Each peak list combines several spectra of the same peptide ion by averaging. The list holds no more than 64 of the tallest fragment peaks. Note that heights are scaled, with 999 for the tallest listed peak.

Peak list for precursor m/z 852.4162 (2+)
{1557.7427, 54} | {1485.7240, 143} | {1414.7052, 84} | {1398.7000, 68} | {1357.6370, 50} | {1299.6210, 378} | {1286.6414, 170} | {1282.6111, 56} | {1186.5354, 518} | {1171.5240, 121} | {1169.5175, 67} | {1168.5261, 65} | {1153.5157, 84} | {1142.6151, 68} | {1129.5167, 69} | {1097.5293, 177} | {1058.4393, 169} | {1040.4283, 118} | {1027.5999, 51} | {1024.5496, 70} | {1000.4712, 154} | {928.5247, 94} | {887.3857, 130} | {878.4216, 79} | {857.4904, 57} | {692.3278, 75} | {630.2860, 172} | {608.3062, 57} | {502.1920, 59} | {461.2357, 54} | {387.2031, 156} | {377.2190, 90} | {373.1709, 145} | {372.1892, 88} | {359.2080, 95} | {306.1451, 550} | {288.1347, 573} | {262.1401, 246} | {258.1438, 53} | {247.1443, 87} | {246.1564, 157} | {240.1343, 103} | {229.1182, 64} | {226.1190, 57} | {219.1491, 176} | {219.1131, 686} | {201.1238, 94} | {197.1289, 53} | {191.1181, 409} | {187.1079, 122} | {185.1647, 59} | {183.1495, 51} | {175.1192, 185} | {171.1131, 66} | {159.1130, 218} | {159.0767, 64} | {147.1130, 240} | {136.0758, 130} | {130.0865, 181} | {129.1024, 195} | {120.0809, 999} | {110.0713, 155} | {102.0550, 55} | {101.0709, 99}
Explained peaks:
y_1+ 147.11
y_2+ 262.14
y_4+ 461.24
y_5+ 608.31
y_8+ 887.39
y_9+ 1000.47
y_10+ 1129.52
y_11+ 1186.54
y_12+ 1299.62
y_13+ 1398.70
y_14+ 1485.72
b_2+ 219.11
b_3+ 306.15
y_1-H2O+ 129.10
y_1-NH3+ 130.09
y_3-H2O+ 372.19
y_3-NH3+ 373.17
y_11-H2O+ 1168.53
y_11-NH3+ 1169.52
b_3-H2O+ 288.13
b_4-H2O+ 387.20
a_2+ 191.12
internal-AS 159.08
internal-SV-CO 159.11
internal-LG 171.11
internal-SV 187.11
internal-ASV-H2O 240.13
internal-ASV 258.14
imm. Q 101.07
imm. E 102.06
imm. F 120.08
Proposed peptide: FASVLGEIAADFAQDK and a sodium ion in place of a proton (+21.982 Da), position not fixed by the fragments - high, 99%
From protein: N-methyl-L-tryptophan oxidase (solA, P40874) | Residues: 342-357 | Species: Escherichia coli

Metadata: The sample derives from Escherichia coli. The peptide ions were fragmented by HCD.